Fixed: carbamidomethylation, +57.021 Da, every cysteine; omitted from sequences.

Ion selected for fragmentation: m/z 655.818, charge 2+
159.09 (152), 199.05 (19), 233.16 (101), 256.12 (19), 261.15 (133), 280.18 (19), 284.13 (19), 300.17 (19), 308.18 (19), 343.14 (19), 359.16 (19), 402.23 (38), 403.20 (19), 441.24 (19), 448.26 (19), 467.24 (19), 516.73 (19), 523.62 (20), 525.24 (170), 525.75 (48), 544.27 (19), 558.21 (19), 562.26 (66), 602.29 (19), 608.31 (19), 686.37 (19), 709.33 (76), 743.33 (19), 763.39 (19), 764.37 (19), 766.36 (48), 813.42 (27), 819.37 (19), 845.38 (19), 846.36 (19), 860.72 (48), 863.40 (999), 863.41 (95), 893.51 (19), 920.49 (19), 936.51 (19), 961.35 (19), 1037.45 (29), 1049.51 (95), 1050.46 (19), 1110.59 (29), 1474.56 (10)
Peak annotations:
159.09 W immonium
233.16 a2
261.15 b2
300.17 int LW
359.16 y3-NH3
516.73 y9-NH3++
525.24 y9++
544.27 b4
562.26 y5
709.33 y6
766.36 y7
845.38 y8-H2O
846.36 y8-NH3
863.40 y8
1049.51 y9
Top hit: FLWPGFGENSR selected as M+1
How sure: highly likely
Modifications: none
Chemical formula: C62H84N16O16
Theoretical neutral mass: 1308.6251 Da
Share of listed intensity explained: 71%
Precursor neutral mass: 1309.621 Da (M+1 peak)

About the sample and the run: Digestion of the proteins employed trypsin.